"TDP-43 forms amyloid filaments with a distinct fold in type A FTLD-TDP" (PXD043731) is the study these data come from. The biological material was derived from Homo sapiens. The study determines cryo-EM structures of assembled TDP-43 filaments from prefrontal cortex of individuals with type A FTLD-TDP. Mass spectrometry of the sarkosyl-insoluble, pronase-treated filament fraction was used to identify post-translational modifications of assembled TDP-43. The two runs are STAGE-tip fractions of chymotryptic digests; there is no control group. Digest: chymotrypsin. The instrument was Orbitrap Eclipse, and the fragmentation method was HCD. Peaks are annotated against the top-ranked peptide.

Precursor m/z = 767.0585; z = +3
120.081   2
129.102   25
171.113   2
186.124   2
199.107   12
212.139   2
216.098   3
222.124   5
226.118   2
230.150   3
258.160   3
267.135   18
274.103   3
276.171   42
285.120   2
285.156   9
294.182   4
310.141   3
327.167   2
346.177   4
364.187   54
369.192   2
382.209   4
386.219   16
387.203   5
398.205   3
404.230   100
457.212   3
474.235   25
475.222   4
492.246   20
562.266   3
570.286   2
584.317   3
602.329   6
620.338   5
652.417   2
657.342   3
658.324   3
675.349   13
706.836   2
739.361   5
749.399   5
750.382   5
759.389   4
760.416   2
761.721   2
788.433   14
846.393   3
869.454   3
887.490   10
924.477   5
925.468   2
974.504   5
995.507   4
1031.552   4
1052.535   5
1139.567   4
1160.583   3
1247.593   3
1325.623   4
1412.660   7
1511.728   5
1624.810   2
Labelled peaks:
y2-H2O: 276.171
y4-NH3: 492.246
b7: 788.433
b6: 675.349
b8: 887.490
y14: 1412.660
y6: 739.361
y8: 924.477
y10: 1052.535
y15: 1511.728
y11: 1139.567
y2: 294.182
y13: 1325.623
b10: 1031.552
y9: 995.507
b5: 562.266
b11: 1160.583
int. SGE: 274.103
b6-NH3: 658.324
y17++: 869.454
b6-H2O: 657.342
int. SGA: 216.098
Imm-F: 120.081
y16: 1624.810
y14++: 706.836
y11++: 570.286
Call: KMSQSIIVSGESGAGKTENTKF
Est. probability: 99%
Molecular formula: C97H163N27O35S
Theoretical neutral mass: 2298.1526 Da
Precursor mass error: +0.5 ppm
Intensity explained: 33%
Backbone bonds with an ion: 12 of 21